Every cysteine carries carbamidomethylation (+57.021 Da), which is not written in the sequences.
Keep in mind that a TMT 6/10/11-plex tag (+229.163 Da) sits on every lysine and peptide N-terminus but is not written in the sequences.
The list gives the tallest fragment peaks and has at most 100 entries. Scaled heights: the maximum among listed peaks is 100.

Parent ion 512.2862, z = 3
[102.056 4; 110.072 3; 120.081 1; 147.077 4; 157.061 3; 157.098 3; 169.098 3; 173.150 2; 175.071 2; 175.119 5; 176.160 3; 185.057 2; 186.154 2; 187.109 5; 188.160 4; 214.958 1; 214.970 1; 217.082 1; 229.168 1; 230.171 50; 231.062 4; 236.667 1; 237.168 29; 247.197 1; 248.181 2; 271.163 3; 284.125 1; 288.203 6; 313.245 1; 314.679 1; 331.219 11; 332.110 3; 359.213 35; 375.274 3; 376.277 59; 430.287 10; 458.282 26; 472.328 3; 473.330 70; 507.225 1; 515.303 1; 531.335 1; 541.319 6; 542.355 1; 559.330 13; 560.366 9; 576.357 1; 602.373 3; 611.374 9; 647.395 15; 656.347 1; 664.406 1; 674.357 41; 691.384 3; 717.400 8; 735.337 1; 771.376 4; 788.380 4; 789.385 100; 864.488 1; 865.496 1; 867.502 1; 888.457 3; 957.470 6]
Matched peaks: imm. E at 102.06 | internal SS-28 at 147.08 | internal SS-18 at 157.06 | internal VS-18 at 169.10 | internal SS at 175.07 | internal VS at 187.11 | internal TD at 217.08 | cleaved tag at 230.17 | internal DD at 231.06 | y2^2 at 237.17 | a1 at 331.22 | internal TDD at 332.11 | b1 at 359.21 | y1 at 376.28 | a2 at 430.29 | b2 at 458.28 | y2 at 473.33 | a3 at 531.34 | b3-18 at 541.32 | y3-18 at 542.36 | b3 at 559.33 | y3 at 560.37 | y4 at 647.40 | b4-18 at 656.35 | b4 at 674.36 | b5-18 at 771.38 | b5 at 789.39 | b6 at 888.46 | b7-18 at 957.47
Hits: {"EVTDDVSSPK": "near certain"}
Mods: only the fixed ones | Chemical formula: C60[13C]8H113N13[15N]2O24 | Matched intensity: 86% | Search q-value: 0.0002 | Measured neutral mass: 1533.837 Da

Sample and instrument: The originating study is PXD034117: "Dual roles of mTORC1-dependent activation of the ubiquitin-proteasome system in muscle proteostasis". Biological source: Mus musculus. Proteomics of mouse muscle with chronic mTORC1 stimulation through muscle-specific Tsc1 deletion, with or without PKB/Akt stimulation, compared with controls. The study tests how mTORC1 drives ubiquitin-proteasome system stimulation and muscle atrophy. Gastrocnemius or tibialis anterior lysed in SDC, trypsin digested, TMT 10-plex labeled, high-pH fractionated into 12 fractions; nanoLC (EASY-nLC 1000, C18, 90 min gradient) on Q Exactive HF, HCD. The sample: material: skeletal muscle. The protease used was trypsin. Run on Q Exactive HF.